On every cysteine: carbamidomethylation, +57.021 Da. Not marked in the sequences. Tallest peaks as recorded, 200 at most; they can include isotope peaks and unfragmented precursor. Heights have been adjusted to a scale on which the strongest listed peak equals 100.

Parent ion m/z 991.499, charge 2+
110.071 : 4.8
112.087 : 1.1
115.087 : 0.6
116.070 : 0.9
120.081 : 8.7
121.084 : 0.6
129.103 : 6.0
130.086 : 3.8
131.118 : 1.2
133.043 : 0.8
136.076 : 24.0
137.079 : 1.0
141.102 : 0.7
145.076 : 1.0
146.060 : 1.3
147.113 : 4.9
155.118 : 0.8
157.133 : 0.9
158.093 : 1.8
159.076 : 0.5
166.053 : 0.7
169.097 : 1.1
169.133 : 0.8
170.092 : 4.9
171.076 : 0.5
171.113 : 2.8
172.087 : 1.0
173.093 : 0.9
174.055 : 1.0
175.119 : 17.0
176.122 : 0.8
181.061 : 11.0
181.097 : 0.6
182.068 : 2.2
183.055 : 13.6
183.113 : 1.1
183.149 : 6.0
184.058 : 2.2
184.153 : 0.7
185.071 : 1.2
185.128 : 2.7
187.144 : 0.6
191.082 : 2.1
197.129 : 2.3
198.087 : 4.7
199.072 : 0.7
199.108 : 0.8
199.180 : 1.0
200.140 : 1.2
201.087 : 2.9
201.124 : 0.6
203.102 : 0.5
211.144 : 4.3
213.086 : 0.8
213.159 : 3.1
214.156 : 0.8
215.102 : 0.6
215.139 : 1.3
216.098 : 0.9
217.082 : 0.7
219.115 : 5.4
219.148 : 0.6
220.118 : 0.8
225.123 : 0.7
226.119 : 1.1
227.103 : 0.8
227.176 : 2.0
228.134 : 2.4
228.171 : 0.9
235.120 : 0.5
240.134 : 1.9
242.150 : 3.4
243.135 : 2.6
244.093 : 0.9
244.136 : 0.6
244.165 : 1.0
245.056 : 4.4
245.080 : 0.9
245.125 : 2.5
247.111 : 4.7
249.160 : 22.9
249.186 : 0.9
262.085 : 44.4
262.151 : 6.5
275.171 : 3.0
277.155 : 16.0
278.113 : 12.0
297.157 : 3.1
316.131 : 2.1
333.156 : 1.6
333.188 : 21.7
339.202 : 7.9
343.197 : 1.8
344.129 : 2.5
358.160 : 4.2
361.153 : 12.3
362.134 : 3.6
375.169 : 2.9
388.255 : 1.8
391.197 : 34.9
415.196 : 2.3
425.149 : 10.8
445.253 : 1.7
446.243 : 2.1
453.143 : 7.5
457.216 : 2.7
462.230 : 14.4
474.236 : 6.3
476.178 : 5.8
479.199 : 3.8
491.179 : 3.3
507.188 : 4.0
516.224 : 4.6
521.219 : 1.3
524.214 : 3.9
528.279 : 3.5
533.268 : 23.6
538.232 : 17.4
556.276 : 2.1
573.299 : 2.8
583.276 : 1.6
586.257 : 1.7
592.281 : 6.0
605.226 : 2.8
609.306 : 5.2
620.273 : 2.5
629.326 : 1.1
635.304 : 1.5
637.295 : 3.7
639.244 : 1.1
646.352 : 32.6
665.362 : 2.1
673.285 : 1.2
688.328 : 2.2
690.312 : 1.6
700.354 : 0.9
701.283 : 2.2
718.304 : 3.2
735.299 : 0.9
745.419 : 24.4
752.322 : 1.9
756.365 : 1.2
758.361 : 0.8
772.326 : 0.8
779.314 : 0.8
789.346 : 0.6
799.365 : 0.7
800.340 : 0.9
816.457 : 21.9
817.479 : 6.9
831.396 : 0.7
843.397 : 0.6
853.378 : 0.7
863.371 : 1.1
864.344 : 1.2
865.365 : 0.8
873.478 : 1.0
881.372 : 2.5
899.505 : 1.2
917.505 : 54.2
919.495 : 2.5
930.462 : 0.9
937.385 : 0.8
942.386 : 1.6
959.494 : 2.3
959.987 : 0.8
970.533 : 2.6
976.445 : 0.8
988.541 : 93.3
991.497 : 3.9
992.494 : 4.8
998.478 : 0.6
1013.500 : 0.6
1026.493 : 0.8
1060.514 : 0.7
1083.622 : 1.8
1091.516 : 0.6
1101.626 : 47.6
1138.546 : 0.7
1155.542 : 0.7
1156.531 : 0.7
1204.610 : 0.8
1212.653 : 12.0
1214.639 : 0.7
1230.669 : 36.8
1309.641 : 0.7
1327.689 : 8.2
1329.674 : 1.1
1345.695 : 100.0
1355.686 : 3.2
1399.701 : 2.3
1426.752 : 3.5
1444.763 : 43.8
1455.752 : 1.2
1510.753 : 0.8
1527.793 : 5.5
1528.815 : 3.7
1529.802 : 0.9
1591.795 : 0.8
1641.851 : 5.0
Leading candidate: LYNM(ox)VDELATAVLAEASR, probability 99%
Matched intensity: 77%
Cleavages seen: 16 of 17
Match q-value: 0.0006
Precursor neutral mass: 1980.983 Da
Ions assigned: 175.119 is y1 +R, 262.151 is y2 +S, 333.188 is y3 +A, 462.230 is y4 +E, 533.268 is y5 +A, 646.352 is y6 +L, 745.419 is y7 +V, 816.457 is y8 +A, 917.505 is y9 +T, 988.541 is y10 +A, 1101.626 is y11 +L, 1230.669 is y12 +E, 1345.695 is y13 +D, 1444.763 is y14 +V, 1591.795 is y15 +M(ox), 277.155 is b2 +LY, 391.197 is b3 +N, 538.232 is b4 +M(ox), 637.295 is b5 +V, 752.322 is b6 +D, 881.372 is b7 +E, 158.093 is y1-NH3, 245.125 is y2-NH3, 629.326 is y6-NH3, 970.533 is y10-H2O, 1083.622 is y11-H2O, 1212.653 is y12-H2O, 1327.689 is y13-H2O, 1426.752 is y14-H2O, 1527.793 is y15-CH4SO, 1641.851 is y16-CH4SO, 474.236 is b4-CH4SO, 573.299 is b5-CH4SO, 620.273 is b5-NH3, 688.328 is b6-CH4SO, 735.299 is b6-NH3, 864.344 is b7-NH3, 930.462 is b8-CH4SO, 976.445 is b8-H2O, 249.160 is a2, 609.306 is a5, 853.378 is a7, 959.494 is prec-CH4SO 2+, 991.497 is prec 2+, 157.133 is LA-CO internal, 159.076 is AS internal, 171.113 is AV internal, 173.093 is AT internal, 185.128 is LA internal, 201.087 is AE internal, 213.159 is VL internal, 215.102 is VD internal, 215.139 is EL-CO internal, 219.115 is M(ox)V-CO internal, 225.123 is EL-H2O internal, 243.135 is EL internal, 247.111 is M(ox)V internal, 262.085 is NM(ox) internal, 278.113 is YN internal, 343.197 is ATAV internal, 358.160 is DEL internal, 361.153 is NM(ox)V internal, 425.149 is YNM(ox) internal, 476.178 is NM(ox)VD internal, 491.179 is M(ox)VDE internal, 524.214 is YNM(ox)V internal, 112.087 is immonium R-NH3, 136.076 is immonium Y, 137.079 is immonium Y isotope, 176.122 is y1 isotope, 220.118 is M(ox)V-CO internal isotope, 244.136 is EL internal isotope, 959.987 is prec-CH4SO 2+ isotope

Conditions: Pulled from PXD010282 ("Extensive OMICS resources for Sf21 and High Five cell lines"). Species in the dataset: Spodoptera frugiperda and Trichoplusia ni. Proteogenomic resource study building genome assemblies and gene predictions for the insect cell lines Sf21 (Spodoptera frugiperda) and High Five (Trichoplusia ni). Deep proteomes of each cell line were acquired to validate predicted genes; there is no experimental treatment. Experimental condition: strain: Sf21; material: cells; extract: tryptic peptides, high pH reversed-phase prefractionated; method: MaxQuant Andromeda peak list, HCD FTMS. Digestion of the proteins employed trypsin. Fragment peaks have been charge-reduced to 1+ wherever their charge could be determined.